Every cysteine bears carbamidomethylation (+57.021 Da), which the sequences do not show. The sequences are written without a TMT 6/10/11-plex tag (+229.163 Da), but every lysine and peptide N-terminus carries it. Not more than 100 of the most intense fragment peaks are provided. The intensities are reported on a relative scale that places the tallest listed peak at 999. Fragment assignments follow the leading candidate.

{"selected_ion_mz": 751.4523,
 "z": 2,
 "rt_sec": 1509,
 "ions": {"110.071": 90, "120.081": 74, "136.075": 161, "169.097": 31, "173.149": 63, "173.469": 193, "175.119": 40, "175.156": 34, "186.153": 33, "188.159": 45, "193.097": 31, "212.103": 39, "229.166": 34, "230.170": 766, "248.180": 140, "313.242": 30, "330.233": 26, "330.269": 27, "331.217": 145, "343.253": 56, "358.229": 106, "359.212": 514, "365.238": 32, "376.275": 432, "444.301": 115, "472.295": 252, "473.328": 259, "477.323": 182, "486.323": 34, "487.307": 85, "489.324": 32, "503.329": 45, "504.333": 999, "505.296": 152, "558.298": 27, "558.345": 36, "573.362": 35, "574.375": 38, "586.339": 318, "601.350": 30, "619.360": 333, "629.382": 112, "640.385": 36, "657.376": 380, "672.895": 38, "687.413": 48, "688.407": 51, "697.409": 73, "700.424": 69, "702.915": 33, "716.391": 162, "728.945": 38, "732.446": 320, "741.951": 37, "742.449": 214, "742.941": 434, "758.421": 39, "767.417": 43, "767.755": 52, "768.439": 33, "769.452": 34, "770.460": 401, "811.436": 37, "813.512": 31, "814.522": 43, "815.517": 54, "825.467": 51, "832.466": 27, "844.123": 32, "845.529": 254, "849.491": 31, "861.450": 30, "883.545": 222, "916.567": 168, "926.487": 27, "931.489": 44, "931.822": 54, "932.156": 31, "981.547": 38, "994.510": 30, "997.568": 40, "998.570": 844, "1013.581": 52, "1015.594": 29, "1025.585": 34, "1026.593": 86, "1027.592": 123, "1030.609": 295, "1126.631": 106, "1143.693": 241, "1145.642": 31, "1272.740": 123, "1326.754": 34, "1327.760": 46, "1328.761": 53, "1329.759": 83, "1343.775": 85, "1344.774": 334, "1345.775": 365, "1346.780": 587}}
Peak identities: {"376.28": "y1", "504.33": "y2", "619.36": "y3", "732.45": "y4", "845.53": "y5", "916.57": "y6", "1030.61": "y7", "1143.69": "y8", "359.21": "b1", "472.30": "b2", "586.34": "b3", "657.38": "b4", "770.46": "b5", "883.55": "b6", "998.57": "b7", "1126.63": "b8", "486.32": "y2-18", "487.31": "y2-17", "601.35": "y3-18", "1013.58": "y7-17", "981.55": "b7-17", "331.22": "a1", "444.30": "a2", "558.35": "a3", "629.38": "a4", "742.45": "prec-18(2+)", "742.94": "prec-17(2+)", "230.17": "intact tag"}
Hits: {"EINALLDQK": "firm, 99%"}
Elemental formula: C61[13C]8H118N14[15N]2O20; Protein: NADPH--cytochrome P450 reductase (cprA, G0S5R5); Protein positions: 745-753; Precursor neutral mass: 1500.890 Da; Order not fixed by the main ion series: none

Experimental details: The sample was obtained from Thermochaetoides thermophila. Experimental condition: strain: CGMCC 3.17990; material: mycelium; medium: CCM medium; time: 3 days growth; temperature: 30, 50 and 55 °C mixed in one TMT set; fraction: 1. The digest was prepared with trypsin. Acquisition: HCD on Q Exactive Plus.